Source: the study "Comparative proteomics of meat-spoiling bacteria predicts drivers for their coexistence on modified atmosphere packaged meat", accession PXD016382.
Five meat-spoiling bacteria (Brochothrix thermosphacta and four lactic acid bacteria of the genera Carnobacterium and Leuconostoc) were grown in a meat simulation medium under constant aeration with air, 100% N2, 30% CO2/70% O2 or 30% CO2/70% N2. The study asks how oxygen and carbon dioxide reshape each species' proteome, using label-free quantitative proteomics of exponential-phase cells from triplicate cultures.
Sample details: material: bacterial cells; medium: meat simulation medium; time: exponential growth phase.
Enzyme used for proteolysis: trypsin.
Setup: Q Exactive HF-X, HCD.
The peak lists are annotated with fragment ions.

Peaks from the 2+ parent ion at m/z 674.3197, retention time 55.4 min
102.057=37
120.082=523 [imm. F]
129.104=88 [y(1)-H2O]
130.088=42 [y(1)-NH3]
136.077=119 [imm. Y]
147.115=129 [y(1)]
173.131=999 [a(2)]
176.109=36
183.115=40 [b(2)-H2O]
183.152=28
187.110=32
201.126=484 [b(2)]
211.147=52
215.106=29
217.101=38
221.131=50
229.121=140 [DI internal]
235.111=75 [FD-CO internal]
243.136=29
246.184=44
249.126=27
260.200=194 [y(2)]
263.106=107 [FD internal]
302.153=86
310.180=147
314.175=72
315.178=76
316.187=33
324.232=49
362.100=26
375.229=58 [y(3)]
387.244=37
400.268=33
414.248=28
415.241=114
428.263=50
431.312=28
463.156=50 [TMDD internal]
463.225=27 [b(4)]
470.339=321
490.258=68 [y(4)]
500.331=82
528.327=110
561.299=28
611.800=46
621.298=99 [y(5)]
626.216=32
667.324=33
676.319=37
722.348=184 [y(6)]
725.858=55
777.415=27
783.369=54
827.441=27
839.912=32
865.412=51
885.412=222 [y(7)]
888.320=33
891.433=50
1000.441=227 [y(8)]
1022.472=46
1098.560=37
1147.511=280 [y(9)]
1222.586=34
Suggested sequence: SLFDYTMDDIK (prob. 0.99)
Modifications: none
Molecular formula: C60H90N12O21S
Error: +13.7 ppm
Matched intensity: 64%
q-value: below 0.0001
Measured neutral mass: 1346.625 Da